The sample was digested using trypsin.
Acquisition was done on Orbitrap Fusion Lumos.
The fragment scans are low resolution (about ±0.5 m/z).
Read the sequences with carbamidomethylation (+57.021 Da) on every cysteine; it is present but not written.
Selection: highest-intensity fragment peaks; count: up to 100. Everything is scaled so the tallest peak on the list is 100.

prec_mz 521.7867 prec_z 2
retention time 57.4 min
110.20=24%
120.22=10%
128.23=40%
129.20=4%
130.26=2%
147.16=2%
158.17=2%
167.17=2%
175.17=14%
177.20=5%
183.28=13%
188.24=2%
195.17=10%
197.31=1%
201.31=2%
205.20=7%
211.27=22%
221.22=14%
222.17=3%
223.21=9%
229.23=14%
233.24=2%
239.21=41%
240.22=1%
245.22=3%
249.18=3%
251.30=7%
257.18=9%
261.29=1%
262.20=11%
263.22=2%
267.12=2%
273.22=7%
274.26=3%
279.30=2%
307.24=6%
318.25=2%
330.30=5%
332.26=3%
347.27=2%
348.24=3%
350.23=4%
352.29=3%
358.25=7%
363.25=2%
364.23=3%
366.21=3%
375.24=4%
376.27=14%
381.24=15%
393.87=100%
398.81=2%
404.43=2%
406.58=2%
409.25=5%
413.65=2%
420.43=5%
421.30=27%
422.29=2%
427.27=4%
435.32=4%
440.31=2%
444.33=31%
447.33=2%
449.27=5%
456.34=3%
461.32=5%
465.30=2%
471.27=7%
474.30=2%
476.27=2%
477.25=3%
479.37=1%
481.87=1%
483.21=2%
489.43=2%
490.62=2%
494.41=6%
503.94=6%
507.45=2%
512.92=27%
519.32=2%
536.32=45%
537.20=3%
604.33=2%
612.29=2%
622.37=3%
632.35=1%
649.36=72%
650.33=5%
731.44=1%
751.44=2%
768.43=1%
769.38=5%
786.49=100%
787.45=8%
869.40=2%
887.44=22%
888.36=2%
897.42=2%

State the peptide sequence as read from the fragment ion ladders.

Precursor m/z 521.7867, charge 2+, neutral mass 1041.559 Da.

Reading the y ions from the C-terminus, with water plus a proton (19.018) as the start:
y1 175.17: +156.15 = R
y2 274.26: +99.09 = V
y3 421.30: +147.04 = F
y4 536.32: +115.02 = D
y5 649.36: +113.04 = L/I
y6 786.49: +137.13 = H
y7 887.44: +100.95 = T
MH+ exceeds the last y ion by 155.13, corresponding to a gap, left open

b series, read from the N-terminus, starting from a proton (1.007):
b2 257.18: +256.17 = a gap consistent with K/Q + K/Q
b? 622.37: +365.19 = a gap, left open
Delta mass, final b ion to full peptide (MH+ minus water): 402.19 = a gap, left open

Sequence with mass gaps: [155.13]THLDFVR. L stands for leucine or isoleucine, which have the same mass.

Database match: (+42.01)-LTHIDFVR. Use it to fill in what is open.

155.13 = (+42.01)-L (calculated 155.095)
Its calculated mass is 1041.561 Da, and the precursor gives 1041.559.

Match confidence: probable
Assigned peaks:
175.17,y1
274.26,y2
421.30,y3
536.32,y4
649.36,y5
786.49,y6
393.87,y6 2+
887.44,y7
444.33,y7 2+
257.18,b2
622.37,b5
158.17,y1-NH3
239.21,b2-H2O
376.27,b3-H2O
604.33,b5-H2O
128.23,a1
229.23,a2
366.21,a3
512.92,precursor-H2O 2+
110.20,imm H
120.22,imm F
422.29,y3 isotope
537.20,y4 isotope
650.33,y5 isotope
787.45,y6 isotope
888.36,y7 isotope